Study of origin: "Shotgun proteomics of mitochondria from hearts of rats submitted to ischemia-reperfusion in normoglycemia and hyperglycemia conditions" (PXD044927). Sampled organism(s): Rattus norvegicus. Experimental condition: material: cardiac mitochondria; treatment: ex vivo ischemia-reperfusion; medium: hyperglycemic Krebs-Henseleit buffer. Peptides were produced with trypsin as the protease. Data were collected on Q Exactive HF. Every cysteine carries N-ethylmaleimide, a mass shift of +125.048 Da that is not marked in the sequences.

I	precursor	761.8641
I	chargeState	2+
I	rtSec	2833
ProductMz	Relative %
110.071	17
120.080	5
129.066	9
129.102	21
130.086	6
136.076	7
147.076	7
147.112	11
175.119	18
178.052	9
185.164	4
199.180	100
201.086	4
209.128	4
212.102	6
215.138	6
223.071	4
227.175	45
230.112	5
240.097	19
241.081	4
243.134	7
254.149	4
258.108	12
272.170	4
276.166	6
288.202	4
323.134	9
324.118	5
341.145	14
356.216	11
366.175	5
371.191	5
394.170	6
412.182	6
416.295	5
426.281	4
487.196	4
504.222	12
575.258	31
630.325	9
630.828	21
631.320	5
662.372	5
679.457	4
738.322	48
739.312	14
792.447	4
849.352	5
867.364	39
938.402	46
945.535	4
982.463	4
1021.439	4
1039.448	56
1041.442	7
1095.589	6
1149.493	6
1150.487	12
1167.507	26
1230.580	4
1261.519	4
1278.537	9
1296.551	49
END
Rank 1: LIEQTAEYACTR, probability 99%
Theoretical neutral mass: 1521.7133 Da | Precursor error: +0.2 ppm | Intensity explained: 70% | Bonds covered: 10 of 11 | Observed mass: 1521.714 Da | Residues the ladder does not order: none
Assignments: imm. Y at 136.076; y1 at 175.119; a2 at 199.180; internal-AE at 201.086; internal-QT-H2O at 212.102; internal-IE-CO at 215.138; b2 at 227.175; internal-QT at 230.112; internal-EQ-H2O at 240.097; internal-IE at 243.134; internal-EQ at 258.108; y2 at 276.166; b3 at 356.216; internal-IEQ at 371.191; y3-NH3 at 487.196; y3 at 504.222; y4 at 575.258; y5 at 738.322; y6-H2O at 849.352; y6 at 867.364; y7 at 938.402; y8-H2O at 1021.439; y8 at 1039.448; y9-H2O at 1149.493; y9-NH3 at 1150.487; y9 at 1167.507; y10-H2O at 1278.537; y10 at 1296.551